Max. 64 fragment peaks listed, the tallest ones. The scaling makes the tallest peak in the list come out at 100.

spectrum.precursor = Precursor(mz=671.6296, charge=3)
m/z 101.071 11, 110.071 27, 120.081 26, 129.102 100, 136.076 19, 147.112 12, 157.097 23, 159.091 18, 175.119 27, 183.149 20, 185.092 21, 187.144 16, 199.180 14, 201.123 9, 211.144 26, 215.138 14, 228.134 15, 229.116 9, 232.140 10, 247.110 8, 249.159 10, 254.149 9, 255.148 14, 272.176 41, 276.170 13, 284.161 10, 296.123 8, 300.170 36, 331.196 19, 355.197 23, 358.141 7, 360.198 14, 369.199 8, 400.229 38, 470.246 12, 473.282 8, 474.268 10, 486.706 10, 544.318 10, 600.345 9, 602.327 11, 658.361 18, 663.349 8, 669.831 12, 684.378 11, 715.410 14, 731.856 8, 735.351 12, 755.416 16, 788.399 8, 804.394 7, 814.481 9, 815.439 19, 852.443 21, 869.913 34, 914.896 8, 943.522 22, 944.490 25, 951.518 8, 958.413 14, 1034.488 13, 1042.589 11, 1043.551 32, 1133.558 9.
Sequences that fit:
- PSEDDMGNSEVGHNALGAGR	near certain
Modifications: none; Mass error: +0.8 ppm; Bond coverage: 12 of 19; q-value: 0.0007; Order taken from the database: E3-D5, G7-E10, G12-H13, G17-A18
Fragment annotation: immonium H = 110.071; a2 = 157.097; y1 = 175.119; b2 = 185.092; y2 = 232.140; b3-H2O = 296.123; y4 = 360.198; y5 = 473.282; y6 = 544.318; y7 = 658.361; y14(2+) = 669.831; y15(2+) = 735.351; y9 = 852.443; y18(2+) = 914.896; y10 = 951.518; y19(2+) = 958.413

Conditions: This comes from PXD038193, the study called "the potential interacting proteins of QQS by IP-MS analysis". The origin of the sample is Arabidopsis thaliana. Experimental condition: material: anthers; time: flower stage 12-15; genotype: QQS overexpression (35S:QQS-Flag); extract: anti-FLAG immunoprecipitation. Proteolytic enzyme: trypsin. Recorded with HCD fragmentation (instrument: LTQ).